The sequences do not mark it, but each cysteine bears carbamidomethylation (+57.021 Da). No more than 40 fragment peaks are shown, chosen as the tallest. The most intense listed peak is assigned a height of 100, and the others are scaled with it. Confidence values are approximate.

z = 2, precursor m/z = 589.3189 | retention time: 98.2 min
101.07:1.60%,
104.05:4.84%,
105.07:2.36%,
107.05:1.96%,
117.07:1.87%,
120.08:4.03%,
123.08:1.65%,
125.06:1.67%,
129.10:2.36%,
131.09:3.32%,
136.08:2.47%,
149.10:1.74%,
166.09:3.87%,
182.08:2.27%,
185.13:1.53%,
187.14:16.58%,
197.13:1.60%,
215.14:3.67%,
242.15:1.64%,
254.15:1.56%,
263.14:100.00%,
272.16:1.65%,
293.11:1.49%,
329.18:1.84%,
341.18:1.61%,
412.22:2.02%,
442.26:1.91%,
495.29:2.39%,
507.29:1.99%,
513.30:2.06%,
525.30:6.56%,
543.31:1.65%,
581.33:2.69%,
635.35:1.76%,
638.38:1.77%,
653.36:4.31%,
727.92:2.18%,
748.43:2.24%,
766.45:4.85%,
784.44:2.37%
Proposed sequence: TIGSLALAGMPF
Reliability: 99%
Mods: none; Theoretical neutral mass: 1176.6213 Da; Precursor mass error: +1.7 ppm; Intensity explained: 76%; Protein's organism: Homo sapiens; Observed mass: 1176.623 Da; Order taken from the database: T1-I2, S4-A6, L7-M10
Fragment assignments:
immonium M: 104.05
immonium F: 120.08
y1: 166.09
int. LA: 185.13
a2: 187.14
b2-H2O: 197.13
b2: 215.14
int. LAG: 242.15
b3-H2O: 254.15
y2: 263.14
b3: 272.16
int. GSLA: 329.18
b4-H2O: 341.18
b6-H2O: 525.30
b6: 543.31
b7-H2O: 638.38
b9-H2O: 766.45

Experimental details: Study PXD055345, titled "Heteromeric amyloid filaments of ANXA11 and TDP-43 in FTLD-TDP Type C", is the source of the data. Organism(s): Homo sapiens. Sample details: material: prefrontal cortex, sarkosyl-insoluble filament extract; clinical group: FTLD-TDP type C; extract: sarkosyl-insoluble, chymotrypsin digest; fraction: 5. Cleavage enzyme: chymotrypsin. Tandem mass spectra were obtained on Q Exactive Plus by means of HCD fragmentation.